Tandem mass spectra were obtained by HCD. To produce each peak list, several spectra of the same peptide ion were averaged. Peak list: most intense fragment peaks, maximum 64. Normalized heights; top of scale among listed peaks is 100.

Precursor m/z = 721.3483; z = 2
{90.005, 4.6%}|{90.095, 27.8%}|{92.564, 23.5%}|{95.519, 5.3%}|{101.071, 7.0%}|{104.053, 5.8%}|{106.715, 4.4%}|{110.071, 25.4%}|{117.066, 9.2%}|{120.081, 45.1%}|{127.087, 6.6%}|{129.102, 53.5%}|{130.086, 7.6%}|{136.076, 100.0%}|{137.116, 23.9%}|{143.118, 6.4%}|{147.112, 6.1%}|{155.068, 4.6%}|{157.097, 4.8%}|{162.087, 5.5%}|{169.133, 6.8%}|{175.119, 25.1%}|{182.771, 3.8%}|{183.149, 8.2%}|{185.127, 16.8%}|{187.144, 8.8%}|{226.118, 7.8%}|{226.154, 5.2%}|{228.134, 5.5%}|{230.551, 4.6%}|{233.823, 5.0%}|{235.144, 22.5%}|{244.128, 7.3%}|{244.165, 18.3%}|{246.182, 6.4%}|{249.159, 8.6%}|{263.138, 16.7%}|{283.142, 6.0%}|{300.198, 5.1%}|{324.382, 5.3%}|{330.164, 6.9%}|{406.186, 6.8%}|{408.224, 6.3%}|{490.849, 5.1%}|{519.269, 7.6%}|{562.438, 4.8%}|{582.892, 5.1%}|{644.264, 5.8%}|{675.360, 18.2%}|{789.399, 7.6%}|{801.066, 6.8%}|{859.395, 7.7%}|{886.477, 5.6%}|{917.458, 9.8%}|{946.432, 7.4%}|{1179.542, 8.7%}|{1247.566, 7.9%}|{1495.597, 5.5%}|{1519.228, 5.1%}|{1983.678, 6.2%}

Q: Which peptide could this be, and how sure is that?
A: VYFDQNGVLCQR [firm]

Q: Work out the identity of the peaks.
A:
175.119	y1
406.186	y3
519.269	y4
675.360	y6
789.399	y7
917.458	y8
1179.542	y10
263.138	b2
235.144	a2
101.071	imm. Q
120.081	imm. F
136.076	imm. Y

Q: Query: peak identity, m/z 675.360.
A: What appears at m/z 675.360 is y6, namely the last 6 residues (GVLCQR), charge 1+.

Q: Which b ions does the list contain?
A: b2.

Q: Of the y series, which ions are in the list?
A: y1, y3, y4, y6, y7, y8 and y10.